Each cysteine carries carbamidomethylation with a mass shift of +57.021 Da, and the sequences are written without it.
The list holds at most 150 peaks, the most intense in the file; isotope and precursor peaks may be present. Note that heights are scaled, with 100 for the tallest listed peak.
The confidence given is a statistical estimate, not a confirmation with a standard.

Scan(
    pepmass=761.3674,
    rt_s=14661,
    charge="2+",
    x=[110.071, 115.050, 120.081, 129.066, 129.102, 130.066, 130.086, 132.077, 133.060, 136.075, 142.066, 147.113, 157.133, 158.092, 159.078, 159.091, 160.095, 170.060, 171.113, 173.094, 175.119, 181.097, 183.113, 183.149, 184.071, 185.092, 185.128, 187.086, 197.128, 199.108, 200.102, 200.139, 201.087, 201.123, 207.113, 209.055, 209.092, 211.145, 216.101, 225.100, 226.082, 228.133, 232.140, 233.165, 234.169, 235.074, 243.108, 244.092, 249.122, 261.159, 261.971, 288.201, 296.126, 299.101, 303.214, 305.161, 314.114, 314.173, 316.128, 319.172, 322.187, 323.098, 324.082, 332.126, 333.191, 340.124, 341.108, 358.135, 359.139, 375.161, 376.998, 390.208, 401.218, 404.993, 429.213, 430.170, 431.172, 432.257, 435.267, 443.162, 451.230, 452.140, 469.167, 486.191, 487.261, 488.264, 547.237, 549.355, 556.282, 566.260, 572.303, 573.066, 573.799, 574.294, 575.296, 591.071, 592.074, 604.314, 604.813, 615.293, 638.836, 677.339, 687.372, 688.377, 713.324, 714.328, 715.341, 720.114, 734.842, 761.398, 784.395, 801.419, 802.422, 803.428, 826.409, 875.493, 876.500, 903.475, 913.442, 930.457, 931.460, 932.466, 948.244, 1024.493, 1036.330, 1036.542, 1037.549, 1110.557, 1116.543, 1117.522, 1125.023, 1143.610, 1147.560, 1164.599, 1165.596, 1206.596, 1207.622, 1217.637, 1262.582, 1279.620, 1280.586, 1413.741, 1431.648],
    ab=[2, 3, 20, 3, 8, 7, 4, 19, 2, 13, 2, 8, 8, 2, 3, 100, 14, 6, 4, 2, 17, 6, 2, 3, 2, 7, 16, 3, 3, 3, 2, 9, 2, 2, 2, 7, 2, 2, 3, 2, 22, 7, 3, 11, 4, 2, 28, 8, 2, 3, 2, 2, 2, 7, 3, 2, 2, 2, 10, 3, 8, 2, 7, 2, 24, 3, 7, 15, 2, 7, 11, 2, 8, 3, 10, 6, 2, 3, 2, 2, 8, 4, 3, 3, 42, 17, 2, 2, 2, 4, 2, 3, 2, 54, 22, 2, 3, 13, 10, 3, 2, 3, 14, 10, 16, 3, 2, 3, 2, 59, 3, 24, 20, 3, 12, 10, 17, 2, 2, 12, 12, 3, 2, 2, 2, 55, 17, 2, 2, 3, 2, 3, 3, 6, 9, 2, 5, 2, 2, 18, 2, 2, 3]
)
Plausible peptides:
- NQDQPILFDEFR | 99%
Modified residues: none
Theoretical neutral mass: 1520.7260 Da
Mass error: -3.7 ppm
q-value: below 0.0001
Observed mass: 1520.720 Da
Residues whose order the peaks leave open: N1-Q2, P5-I6
Explained peaks: {"120.081": "imm F", "158.092": "y1-NH3", "175.119": "y1", "225.100": "b2-H2O", "226.082": "b2-NH3", "243.108": "b2", "305.161": "y2-NH3", "322.187": "y2", "340.124": "b3-H2O", "341.108": "b3-NH3", "358.135": "b3", "359.139": "b3 M+1", "451.230": "y3", "469.167": "b4-NH3", "486.191": "b4", "566.260": "y4", "573.799": "y9-H2O++", "574.294": "y9-NH3++", "713.324": "y5", "714.328": "y5 M+1", "826.409": "y6", "1036.542": "y8", "1037.549": "y8 M+1", "1164.599": "y9", "1279.620": "y10"}

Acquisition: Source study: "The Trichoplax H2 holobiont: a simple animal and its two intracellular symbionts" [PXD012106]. Organism of origin: Trichoplax sp. H2. FASP digestion of pooled Trichoplax (10 or 30 animals), 0.8-3 ug peptide, nanoLC 75 cm C18 column with 460 min gradient, Q Exactive Plus. Sample conditions: material: whole animals. The digest was prepared with trypsin. MS2 fragmentation method: HCD.